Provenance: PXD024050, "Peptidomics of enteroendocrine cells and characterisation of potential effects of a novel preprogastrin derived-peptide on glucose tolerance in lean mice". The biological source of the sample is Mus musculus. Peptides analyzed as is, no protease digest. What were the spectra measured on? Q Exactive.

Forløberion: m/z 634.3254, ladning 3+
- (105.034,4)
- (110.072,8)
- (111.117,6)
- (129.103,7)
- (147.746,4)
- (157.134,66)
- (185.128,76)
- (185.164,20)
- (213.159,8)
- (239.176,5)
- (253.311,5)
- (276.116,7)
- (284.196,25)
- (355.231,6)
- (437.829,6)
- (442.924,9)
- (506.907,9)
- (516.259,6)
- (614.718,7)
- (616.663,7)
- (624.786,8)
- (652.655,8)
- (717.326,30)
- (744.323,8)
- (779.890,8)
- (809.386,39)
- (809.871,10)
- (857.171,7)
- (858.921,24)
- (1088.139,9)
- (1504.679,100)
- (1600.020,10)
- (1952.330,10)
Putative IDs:
#1 ALVLAGQSQGKEDKEAQE (probable, 90%)
Theoretical neutral mass: 1899.9538 Da
Error: +0.3 ppm
Share of listed intensity explained: 72%
Backbone bonds with an ion: 6 of 17
From protein: Gastric inhibitory polypeptide (Gip, P48756)
Residues: 90-107
Species: Mus musculus
Observed mass: 1899.954 Da
Assigned peaks: 157.134: a2, 185.128: b2, 185.164: int(LV-CO), 213.159: int(LV), 276.116: y2, 284.196: b3, 624.786: y11++, 717.326: y13++, 809.386: y15++, 858.921: y16++, 1504.679: y14